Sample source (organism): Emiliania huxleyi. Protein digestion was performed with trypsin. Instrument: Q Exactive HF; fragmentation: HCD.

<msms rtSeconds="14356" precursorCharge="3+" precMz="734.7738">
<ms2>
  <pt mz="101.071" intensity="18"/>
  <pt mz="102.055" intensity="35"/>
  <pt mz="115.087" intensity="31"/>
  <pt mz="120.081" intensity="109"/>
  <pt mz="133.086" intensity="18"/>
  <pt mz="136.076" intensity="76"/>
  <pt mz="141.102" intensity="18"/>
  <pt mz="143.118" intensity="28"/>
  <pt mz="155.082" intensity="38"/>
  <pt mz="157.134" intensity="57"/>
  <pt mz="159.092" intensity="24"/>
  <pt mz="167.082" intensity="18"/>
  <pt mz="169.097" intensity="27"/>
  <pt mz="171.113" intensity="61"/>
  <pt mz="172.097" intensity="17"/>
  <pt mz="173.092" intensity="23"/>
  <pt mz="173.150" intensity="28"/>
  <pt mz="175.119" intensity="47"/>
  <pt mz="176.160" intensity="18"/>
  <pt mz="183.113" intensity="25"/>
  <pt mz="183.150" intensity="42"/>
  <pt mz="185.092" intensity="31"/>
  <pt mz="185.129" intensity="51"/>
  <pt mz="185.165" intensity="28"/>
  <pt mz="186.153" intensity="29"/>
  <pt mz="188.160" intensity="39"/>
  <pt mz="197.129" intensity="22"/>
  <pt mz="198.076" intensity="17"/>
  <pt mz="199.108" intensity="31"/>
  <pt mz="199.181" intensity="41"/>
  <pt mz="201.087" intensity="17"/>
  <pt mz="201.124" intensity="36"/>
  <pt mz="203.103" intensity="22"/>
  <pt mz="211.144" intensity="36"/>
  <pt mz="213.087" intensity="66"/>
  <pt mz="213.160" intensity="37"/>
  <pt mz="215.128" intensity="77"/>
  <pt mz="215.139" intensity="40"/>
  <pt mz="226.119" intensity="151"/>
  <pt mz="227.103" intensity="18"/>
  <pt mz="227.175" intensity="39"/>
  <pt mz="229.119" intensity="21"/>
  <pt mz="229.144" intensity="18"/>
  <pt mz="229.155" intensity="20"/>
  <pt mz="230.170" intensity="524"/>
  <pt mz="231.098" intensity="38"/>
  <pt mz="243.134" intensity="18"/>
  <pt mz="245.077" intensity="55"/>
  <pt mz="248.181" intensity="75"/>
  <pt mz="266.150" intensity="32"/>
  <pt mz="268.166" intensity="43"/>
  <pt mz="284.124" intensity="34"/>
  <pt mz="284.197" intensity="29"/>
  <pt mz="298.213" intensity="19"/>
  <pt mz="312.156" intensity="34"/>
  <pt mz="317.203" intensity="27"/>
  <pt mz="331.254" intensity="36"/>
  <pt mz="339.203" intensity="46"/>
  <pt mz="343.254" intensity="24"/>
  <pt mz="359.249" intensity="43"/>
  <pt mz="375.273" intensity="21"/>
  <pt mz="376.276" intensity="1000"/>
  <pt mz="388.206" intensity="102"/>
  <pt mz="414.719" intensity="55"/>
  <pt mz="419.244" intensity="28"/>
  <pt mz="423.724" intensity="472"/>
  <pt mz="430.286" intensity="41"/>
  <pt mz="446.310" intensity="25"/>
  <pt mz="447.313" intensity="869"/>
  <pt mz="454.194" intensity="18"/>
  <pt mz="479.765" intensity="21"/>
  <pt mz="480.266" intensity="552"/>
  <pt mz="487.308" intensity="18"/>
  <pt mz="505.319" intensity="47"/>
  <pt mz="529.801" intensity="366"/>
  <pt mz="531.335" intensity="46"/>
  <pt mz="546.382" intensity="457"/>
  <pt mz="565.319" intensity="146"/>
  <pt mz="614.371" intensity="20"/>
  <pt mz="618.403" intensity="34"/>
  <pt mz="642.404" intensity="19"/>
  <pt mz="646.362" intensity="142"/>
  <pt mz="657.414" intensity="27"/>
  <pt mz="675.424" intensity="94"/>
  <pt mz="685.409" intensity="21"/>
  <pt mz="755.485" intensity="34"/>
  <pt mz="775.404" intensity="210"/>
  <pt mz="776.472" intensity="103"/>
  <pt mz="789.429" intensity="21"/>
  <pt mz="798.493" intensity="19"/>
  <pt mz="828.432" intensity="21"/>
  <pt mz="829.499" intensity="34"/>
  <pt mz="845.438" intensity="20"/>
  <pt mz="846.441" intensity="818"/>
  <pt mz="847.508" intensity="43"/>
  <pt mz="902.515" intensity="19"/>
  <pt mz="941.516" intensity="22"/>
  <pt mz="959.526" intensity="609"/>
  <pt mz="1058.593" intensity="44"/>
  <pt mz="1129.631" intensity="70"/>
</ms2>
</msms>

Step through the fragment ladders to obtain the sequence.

Taking the precursor at m/z 734.7738 with its charge of 3+, we get a neutral mass of 2201.300 Da.

y series, read from the C-terminus, starting from water plus a proton (19.018):
y1 376.276: +357.258 = K(+229.16)
y2 447.313: +71.037 = A
y3 546.382: +99.069 = V
y4 675.424: +129.042 = E
y5 776.472: +101.048 = T
y6 847.508: +71.036 = A
Subtracting the last y ion from MH+: 1354.80 = a gap, not read here

Reading the b ions from the N-terminus, with a proton (1.007) as the start:
b1 317.203: +316.196 = S with the terminal +229.16
b2 430.286: +113.083 = L/I
b3 531.335: +101.049 = T
b4 646.362: +115.027 = D
b5 775.404: +129.042 = E
b6 846.441: +71.037 = A
b7 959.526: +113.085 = L/I
b8 1058.593: +99.067 = V
b9 1129.631: +71.038 = A

From b 1129.631, y 847.508 and the neutral mass: 226.18 = a mass that would fit L/I + L/I

Sequence with mass gaps: (tmt)-SLTDEALVA[226.18]ATEVAK(tmt). Leu and Ile weigh the same, so both are written L.

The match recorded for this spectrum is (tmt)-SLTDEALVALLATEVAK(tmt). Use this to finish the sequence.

226.18: LL, 226.168 by calculation
Its calculated mass is 2201.292 Da, and the precursor gives 2201.300.

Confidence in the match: 99%
Peak annotations: {"imm(E)": 102.055, "int. VA-CO": 143.118, "int. AT-H2O": 155.082, "int. AL-CO": 157.134, "int. VA": 171.113, "int. AT": 173.092, "int. AL": 185.129, "int. LV-CO": 185.165, "int. LT-H2O": 197.129, "int. LL-CO": 199.181, "int. EA": 201.087, "int. EV-CO": 201.124, "int. TE-CO": 203.103, "int. TE-H2O": 213.087, "int. LV": 213.160, "int. LT": 215.139, "int. LL": 227.175, "int. EV": 229.119, "tag ion": 230.170, "int. TE": 231.098, "int. DE": 245.077, "int. ALV": 284.197, "int. ALL": 298.213, "b1": 317.203, "y1-NH3": 359.249, "y1": 376.276, "b2": 430.286, "y2": 447.313, "b3": 531.335, "y3": 546.382, "b4": 646.362, "y4-H2O": 657.414, "y4": 675.424, "b5": 775.404, "y5": 776.472, "b6-H2O": 828.432, "y6-H2O": 829.499, "b6": 846.441, "y6": 847.508, "b7-H2O": 941.516, "b7": 959.526, "b8": 1058.593, "b9": 1129.631}